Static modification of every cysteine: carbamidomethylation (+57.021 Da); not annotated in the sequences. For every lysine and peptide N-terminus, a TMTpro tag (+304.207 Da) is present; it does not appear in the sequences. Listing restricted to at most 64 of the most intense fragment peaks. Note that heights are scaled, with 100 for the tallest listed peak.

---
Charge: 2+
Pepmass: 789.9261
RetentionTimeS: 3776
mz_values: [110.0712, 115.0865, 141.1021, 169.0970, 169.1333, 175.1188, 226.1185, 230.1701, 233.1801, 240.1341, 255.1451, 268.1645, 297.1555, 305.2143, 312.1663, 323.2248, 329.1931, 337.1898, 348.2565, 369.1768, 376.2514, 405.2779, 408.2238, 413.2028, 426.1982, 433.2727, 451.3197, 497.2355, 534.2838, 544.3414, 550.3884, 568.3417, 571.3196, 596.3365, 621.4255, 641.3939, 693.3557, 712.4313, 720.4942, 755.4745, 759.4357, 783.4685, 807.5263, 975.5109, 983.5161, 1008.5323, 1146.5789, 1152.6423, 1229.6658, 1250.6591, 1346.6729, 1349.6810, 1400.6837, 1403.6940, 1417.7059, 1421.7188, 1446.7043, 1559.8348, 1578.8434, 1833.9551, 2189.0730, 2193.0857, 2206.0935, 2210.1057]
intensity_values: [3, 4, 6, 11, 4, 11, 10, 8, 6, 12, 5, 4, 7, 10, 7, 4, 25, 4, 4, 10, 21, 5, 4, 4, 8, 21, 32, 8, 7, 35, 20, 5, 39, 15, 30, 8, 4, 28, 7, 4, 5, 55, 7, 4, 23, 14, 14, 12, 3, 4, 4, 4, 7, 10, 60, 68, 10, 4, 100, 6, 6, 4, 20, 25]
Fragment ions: y1 +R 175.1188, y3 +GP 329.1931, y5 +LE 571.3196, y9 983.5161, y10 +Y 1146.5789, b1 +Q 433.2727, b2 +Y 596.3365, b6 1008.5323, b8 +LE 1250.6591, y2-17 255.1451, y3-17 312.1663, a1 405.2779, a2 568.3417, precursor 1578.8434, int PSLD 413.2028, intact tag 305.2143
Candidate: QYPSLDLEGPR
ID confidence: 0.99
Elemental formula: C64[13C]7H112N16[15N]2O22
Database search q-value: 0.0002
From protein: Formin 2 (Fmn2, A0A8I6AUE2)
Species: Rattus norvegicus
Observed mass: 1577.838 Da
Order not shown by the fragments: P3-D6, L7-E8, G9-P10

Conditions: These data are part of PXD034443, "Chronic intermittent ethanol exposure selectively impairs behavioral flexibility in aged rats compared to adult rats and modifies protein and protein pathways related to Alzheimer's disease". organism=Rattus norvegicus. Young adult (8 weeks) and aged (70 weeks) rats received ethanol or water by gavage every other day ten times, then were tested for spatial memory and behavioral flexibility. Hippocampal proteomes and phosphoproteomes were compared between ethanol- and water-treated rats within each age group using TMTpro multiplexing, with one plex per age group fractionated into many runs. The sample: material: hippocampus; time: aged (70 weeks old at start); tmt mix: ethanol gavage and water gavage rats; fraction: 21. The sample was digested using trypsin. What were the spectra measured on? Q Exactive HF.